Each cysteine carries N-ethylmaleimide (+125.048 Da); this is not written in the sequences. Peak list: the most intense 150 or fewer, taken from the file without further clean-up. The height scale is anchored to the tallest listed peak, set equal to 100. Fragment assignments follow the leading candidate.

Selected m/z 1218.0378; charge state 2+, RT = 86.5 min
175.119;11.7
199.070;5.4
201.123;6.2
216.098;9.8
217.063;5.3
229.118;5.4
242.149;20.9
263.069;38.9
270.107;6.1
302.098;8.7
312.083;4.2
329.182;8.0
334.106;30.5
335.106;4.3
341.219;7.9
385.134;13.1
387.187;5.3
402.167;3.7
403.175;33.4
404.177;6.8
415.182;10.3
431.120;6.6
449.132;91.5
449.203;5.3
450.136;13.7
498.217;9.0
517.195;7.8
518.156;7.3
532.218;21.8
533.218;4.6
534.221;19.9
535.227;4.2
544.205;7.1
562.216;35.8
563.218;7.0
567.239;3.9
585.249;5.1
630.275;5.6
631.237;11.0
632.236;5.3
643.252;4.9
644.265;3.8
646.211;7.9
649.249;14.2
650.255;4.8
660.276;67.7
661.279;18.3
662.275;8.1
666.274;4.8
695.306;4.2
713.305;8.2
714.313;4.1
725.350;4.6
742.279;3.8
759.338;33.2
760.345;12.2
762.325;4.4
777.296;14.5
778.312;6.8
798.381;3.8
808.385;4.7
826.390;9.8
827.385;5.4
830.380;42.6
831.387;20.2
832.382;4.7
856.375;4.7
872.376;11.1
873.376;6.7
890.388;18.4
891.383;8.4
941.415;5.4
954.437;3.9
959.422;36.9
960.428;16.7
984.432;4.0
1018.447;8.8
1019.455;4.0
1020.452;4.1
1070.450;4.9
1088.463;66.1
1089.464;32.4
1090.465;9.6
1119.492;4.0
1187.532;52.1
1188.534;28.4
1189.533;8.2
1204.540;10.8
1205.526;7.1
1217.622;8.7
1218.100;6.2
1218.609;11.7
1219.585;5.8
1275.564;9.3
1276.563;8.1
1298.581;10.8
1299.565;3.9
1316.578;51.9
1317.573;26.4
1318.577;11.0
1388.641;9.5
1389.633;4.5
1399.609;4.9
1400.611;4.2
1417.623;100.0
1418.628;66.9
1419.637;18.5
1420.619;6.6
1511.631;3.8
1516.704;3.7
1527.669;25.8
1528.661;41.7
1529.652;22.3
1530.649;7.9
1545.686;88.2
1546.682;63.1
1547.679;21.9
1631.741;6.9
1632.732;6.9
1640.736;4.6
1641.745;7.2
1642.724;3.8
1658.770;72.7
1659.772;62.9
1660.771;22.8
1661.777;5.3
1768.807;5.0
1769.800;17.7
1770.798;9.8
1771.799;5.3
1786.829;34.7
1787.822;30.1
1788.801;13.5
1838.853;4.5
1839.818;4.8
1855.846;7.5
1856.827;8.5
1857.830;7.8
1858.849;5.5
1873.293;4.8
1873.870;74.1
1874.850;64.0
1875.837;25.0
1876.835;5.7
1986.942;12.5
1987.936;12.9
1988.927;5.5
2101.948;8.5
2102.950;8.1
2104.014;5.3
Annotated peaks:
y1 +R	175.119
y2 +C	403.175
y3 +E	532.218
y4 +Q	660.276
y5 +V	759.338
y6 +A	830.380
y7 +E	959.422
y8 +E	1088.463
y9 +V	1187.532
y10 +E	1316.578
y11 +T	1417.623
y12 +Q	1545.686
y13 +L	1658.770
y14 +Q	1786.829
y15 +S	1873.870
y16 +L	1986.942
y17 +D	2101.948
b2 +M[+15.9949]D	263.069
b3 +A	334.106
b4 +D	449.132
b5 +L	562.216
b6 +S	649.249
b8 +QL	890.388
b9 +Q	1018.447
b10 +T	1119.492
y4-NH3	643.252
y7-H2O	941.415
y8-H2O	1070.450
y11-H2O	1399.609
y12-H2O	1527.669
y12-NH3	1528.661
y13-NH3	1641.745
y14-H2O	1768.807
y14-NH3	1769.800
y15-H2O	1855.846
b2-CH4SO	199.070
b3-CH4SO	270.107
b4-CH4SO	385.134
b4-H2O	431.120
b5-CH4SO	498.217
b5-H2O	544.205
b6-CH4SO	585.249
b6-H2O	631.237
b7-CH4SO	713.305
b8-CH4SO	826.390
b8-H2O	872.376
a5	534.221
int LS	201.123
int SQ	216.098
int DL	229.118
int QL	242.149
int DAD	302.098
int LSQ	329.182
int ADLS	387.187
int DADL	415.182
b3 isotope	335.106
y2 isotope	404.177
b4 isotope	450.136
y3 isotope	533.218
a5 isotope	535.227
b5 isotope	563.218
b6-H2O isotope	632.236
b6 isotope	650.255
y4 isotope	661.279
b7-CH4SO isotope	714.313
y5 isotope	760.345
y6 isotope	831.387
b8-H2O isotope	873.376
b8 isotope	891.383
y7 isotope	960.428
b9 isotope	1019.455
b9 2nd isotope	1020.452
y8 isotope	1089.464
y8 2nd isotope	1090.465
y9 isotope	1188.534
y9 2nd isotope	1189.533
y10 isotope	1317.573
y10 2nd isotope	1318.577
y11-H2O isotope	1400.611
y11 isotope	1418.628
y11 2nd isotope	1419.637
y12-NH3 isotope	1529.652
y12-NH3 2nd isotope	1530.649
y12 isotope	1546.682
y12 2nd isotope	1547.679
y13 isotope	1659.772
y13 2nd isotope	1660.771
y13 3rd isotope	1661.777
y14-NH3 isotope	1770.798
y14-NH3 2nd isotope	1771.799
y14 isotope	1787.822
y16 isotope	1987.936
y16 2nd isotope	1988.927
y17 isotope	2102.950
Peptide matches: {"M[+15.9949]DADLSQLQTEVEEAVQECR": "99%"}
Molecular formula: C98H159N27O41S2; Explained intensity: 82%; Cleavages seen: 18 of 19; Observed mass: 2434.061 Da; Residues whose order the peaks leave open: M1-D2

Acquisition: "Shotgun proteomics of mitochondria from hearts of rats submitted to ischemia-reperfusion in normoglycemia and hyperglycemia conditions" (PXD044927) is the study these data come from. Sample source (organism): Rattus norvegicus. Sample conditions: material: cardiac mitochondria; treatment: ex vivo ischemia-reperfusion; medium: hyperglycemic Krebs-Henseleit buffer. Protease for the digest: trypsin. The experiment used Q Exactive HF as its mass spectrometer.